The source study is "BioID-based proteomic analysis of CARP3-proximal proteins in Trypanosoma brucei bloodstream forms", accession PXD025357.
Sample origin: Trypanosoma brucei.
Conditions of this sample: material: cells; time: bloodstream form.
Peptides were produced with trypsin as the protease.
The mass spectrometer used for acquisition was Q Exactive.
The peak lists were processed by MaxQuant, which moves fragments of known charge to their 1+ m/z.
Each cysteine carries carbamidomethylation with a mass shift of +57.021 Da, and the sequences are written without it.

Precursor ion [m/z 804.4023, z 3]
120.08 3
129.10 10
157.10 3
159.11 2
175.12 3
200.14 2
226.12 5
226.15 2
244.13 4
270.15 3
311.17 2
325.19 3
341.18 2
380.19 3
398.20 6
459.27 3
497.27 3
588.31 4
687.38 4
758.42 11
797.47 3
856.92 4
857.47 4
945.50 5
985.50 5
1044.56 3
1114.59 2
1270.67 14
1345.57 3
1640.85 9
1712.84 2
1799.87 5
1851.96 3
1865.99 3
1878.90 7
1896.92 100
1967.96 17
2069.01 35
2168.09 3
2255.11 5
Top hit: GVSVTAPSPTEDNFPDRQPQIR - 0.90
Error: -1.1 ppm | Source protein: Uncharacterized protein (Tb11.02.1240, Q386D6) | Protein positions: 109-130 | Measured neutral mass: 2410.185 Da
Ions assigned:
175.12	y1
797.47	y6
1270.67	y10
1712.84	y14
856.92	y14^2+
1799.87	y15
1896.92	y16
1967.96	y17
2069.01	y18
2168.09	y19
2255.11	y20
157.10	b2
244.13	b3
1878.90	y16-H2O
226.12	b3-H2O
325.19	b4-H2O
497.27	b6-H2O
129.10	a2
270.15	int TAP
120.08	Imm-F